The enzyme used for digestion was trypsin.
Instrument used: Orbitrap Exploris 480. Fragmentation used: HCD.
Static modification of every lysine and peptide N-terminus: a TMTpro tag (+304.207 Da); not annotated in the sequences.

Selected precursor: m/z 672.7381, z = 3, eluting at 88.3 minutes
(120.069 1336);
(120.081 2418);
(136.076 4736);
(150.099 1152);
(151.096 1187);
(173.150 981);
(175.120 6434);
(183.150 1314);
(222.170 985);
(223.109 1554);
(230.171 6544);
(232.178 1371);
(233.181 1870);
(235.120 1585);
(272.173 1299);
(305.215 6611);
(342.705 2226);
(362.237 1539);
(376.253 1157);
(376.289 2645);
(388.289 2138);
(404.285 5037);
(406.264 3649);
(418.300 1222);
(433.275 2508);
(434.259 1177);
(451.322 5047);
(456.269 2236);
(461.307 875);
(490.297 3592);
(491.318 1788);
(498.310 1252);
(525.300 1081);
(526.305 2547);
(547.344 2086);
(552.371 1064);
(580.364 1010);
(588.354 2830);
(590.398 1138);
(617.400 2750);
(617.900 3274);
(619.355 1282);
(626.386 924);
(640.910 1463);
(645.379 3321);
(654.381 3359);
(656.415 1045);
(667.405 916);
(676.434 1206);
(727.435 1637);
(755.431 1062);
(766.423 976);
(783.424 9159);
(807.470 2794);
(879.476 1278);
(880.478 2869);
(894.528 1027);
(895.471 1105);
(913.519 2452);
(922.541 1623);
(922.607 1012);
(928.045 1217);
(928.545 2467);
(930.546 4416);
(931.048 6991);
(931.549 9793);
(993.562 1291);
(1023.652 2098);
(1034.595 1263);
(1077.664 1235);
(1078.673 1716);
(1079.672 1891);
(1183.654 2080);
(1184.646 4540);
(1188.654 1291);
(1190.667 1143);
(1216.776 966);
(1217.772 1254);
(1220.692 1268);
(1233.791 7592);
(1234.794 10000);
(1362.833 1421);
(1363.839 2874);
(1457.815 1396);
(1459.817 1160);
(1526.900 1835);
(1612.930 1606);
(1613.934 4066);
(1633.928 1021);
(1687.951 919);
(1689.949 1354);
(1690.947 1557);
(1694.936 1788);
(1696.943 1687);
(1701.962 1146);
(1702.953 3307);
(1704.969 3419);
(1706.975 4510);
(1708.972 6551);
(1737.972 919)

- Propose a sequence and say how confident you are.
  VSYEPITTTLKR
Match confidence: 0.99

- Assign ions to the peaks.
  imm(Y) = 136.076, y1 = 175.120, intact tag = 305.215, a1 = 376.289, b1 = 404.285, b2 = 491.318, y2-NH3 = 590.398, y8++ = 617.400, y8++ isotope = 617.900, a3 = 626.386, b3 = 654.381, a4 = 755.431, b4 = 783.424, b5 = 880.478, y5 = 922.607, b6 = 993.562, y6 = 1023.652, y8 = 1233.791, y8 isotope = 1234.794, y9 = 1362.833, y11 = 1612.930

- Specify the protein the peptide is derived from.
  Sodium channel protein type 3 subunit alpha (Scn3a, A2ASI5), residues 1838 to 1849; the same sequence is also encoded elsewhere (other genes: 3).